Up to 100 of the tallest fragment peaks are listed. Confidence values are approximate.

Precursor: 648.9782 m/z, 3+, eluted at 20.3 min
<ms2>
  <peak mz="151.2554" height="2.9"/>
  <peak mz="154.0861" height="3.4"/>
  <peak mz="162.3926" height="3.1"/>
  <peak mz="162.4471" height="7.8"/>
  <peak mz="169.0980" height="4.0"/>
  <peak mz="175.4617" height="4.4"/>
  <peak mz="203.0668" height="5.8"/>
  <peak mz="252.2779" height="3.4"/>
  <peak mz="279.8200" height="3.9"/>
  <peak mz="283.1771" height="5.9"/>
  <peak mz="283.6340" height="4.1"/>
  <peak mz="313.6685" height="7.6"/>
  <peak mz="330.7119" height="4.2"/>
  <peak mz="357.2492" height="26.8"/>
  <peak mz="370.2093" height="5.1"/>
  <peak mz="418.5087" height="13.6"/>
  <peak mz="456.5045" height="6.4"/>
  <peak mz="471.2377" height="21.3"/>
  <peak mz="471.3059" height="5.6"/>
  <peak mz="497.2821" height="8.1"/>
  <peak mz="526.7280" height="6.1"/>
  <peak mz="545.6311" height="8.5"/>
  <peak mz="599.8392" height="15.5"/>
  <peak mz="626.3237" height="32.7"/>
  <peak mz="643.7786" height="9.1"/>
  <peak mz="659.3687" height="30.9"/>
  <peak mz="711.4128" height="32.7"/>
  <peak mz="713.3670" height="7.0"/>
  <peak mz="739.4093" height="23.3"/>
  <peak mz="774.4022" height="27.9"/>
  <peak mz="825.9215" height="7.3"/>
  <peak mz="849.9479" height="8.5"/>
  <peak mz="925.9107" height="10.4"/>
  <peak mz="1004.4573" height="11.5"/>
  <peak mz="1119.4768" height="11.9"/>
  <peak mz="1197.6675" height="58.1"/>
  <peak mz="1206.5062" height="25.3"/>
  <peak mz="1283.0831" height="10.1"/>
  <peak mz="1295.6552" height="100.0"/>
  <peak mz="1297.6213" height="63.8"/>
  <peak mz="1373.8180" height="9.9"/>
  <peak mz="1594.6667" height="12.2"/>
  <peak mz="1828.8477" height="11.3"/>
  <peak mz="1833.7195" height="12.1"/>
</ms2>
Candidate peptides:
1) RKPDEISDDDDSGSAPLK	probable
Mods: none
Share of listed intensity explained: 40%
Bond coverage: 8 of 17
Protein match: Basigin (LOC113040072, A0A6P6J1Z4)
Residues: 361-378
Observed mass: 1943.913 Da
Residues whose order the peaks leave open: R1-D4, S12-A15, P16-K18
Ion assignments: 313.67 -> b5^2+, 357.25 -> y3, 370.21 -> b6^2+, 471.24 -> b8^2+, 497.28 -> b4, 626.32 -> b5, 643.78 -> b11^2+, 659.37 -> y7, 711.41 -> a6, 739.41 -> b6, 774.40 -> y8, 1004.46 -> y10, 1119.48 -> y11, 1206.51 -> y12

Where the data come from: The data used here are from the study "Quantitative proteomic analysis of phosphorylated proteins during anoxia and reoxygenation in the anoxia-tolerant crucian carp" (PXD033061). The sample analysed here came from Carassius carassius. The proteins were cleaved with trypsin. Acquisition instrument: Q Exactive.